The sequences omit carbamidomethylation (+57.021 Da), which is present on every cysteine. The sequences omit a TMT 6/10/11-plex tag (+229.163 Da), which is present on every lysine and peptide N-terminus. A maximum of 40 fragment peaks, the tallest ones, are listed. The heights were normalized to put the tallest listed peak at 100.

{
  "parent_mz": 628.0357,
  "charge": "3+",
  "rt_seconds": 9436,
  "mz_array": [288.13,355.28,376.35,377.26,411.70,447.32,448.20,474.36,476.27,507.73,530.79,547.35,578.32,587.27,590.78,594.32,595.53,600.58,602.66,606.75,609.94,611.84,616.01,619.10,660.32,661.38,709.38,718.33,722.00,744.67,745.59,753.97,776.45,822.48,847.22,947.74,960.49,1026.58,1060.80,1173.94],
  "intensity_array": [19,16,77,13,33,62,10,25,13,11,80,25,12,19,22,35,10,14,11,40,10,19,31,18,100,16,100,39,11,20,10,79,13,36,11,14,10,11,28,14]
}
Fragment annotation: 376.35 (y1 +K); 447.32 (y2 +A); 594.32 (y3 +M(ox)); 709.38 (y4 +D); 355.28 (y4(2+)); 822.48 (y5 +L); 411.70 (y5(2+)); 611.84 (y8(2+) +PW(kyn)L); 476.27 (b2 +FV); 547.35 (b3 +A); 660.32 (b4 +L); 947.74 (b6 +PW(kyn)); 474.36 (b6(2+)); 1060.80 (b7 +L); 530.79 (b7(2+)); 587.27 (b8(2+) +L); 718.33 (b10(2+) +DM(ox)); 578.32 (b8-H2O(2+)); 448.20 (y2 13C); 661.38 (b4 13C)
Suggested sequence: FVALPW(kyn)LLDM(ox)AK - 90%
Modifications: oxidation to kynurenine on W6 and oxidation on M10
Error: +0.7 ppm
Explained intensity: 67%
Cleavages seen: 9 of 11
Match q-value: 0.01
Protein's organism: Paratrimastix pyriformis
Precursor neutral mass: 1881.085 Da

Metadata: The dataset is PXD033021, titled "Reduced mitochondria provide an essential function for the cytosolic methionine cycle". Organism: Paratrimastix pyriformis. Sample conditions: material: cells; tmt channels: differential centrifugation subcellular fractions (LOPIT). Protease: trypsin. MS/MS on Orbitrap Fusion, fragmentation by CID. Fragment m/z values are accurate only to about 0.5.